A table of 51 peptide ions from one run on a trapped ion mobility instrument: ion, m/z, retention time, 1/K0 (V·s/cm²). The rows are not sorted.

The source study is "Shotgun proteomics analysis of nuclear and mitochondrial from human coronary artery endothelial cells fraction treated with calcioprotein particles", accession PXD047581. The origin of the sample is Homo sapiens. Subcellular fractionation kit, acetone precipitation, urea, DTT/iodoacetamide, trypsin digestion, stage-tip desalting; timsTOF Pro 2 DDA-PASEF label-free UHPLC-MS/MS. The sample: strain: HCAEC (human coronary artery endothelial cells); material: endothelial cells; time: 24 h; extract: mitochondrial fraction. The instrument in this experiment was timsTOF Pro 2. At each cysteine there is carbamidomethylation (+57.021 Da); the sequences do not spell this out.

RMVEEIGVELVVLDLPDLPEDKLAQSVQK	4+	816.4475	50.6	1.055
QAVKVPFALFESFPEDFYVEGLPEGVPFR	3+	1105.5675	53.0	1.095
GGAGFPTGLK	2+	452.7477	18.2	0.773
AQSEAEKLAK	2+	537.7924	7.2	0.888
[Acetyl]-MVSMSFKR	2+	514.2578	26.3	0.851
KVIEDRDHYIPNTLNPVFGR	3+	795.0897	28.2	0.930
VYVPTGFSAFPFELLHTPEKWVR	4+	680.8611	50.7	0.947
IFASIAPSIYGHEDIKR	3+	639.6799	27.8	0.929
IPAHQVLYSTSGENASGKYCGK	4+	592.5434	13.7	0.857
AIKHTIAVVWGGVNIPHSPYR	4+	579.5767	31.0	0.891
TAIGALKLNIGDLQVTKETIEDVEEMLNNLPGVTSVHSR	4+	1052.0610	53.1	1.189
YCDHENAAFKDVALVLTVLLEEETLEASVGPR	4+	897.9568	54.1	0.954
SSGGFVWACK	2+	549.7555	21.5	0.859
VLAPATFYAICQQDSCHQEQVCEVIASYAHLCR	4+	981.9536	46.4	1.115
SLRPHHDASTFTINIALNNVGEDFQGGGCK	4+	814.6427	36.0	0.902
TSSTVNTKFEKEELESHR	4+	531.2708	11.2	0.787
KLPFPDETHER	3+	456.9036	13.6	0.751
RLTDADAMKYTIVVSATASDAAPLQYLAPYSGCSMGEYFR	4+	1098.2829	50.4	1.041
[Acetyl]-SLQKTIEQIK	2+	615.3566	26.1	0.941
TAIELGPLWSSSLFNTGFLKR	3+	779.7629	51.2	0.994
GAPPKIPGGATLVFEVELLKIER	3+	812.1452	47.2	1.121
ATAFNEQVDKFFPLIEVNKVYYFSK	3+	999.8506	49.2	1.180
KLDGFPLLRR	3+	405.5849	23.2	0.756
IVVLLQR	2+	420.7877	24.1	0.774
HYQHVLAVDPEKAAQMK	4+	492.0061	17.0	0.839
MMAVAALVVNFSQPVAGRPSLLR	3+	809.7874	50.0	1.068
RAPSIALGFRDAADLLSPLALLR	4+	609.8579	51.5	0.906
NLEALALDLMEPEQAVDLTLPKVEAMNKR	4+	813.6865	51.4	1.058
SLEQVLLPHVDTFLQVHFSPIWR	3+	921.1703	51.6	1.063
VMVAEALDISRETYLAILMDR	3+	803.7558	51.4	1.064
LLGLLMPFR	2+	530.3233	48.5	0.871
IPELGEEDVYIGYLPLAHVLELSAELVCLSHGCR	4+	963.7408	54.4	1.170
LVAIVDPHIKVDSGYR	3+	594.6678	27.6	0.888
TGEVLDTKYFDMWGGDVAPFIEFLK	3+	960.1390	53.2	1.034
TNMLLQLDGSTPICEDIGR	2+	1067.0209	44.0	1.207
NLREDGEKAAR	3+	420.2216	6.9	0.775
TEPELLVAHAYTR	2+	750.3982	23.6	1.064
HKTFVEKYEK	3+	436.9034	7.4	0.769
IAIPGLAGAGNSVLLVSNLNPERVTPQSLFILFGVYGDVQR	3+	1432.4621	54.3	1.330
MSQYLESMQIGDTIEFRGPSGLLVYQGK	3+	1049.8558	47.3	1.075
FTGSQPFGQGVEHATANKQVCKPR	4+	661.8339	14.7	0.925
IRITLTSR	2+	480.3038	14.8	0.839
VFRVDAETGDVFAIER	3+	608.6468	35.7	0.829
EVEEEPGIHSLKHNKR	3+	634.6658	7.8	0.842
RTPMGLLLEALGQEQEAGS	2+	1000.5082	50.6	1.165
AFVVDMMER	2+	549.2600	31.4	0.876
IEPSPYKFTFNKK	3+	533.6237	19.0	0.809
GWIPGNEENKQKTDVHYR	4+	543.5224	13.1	0.798
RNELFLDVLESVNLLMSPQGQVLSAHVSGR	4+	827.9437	53.1	1.061
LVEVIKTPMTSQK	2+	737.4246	21.8	1.030
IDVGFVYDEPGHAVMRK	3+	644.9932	27.7	0.905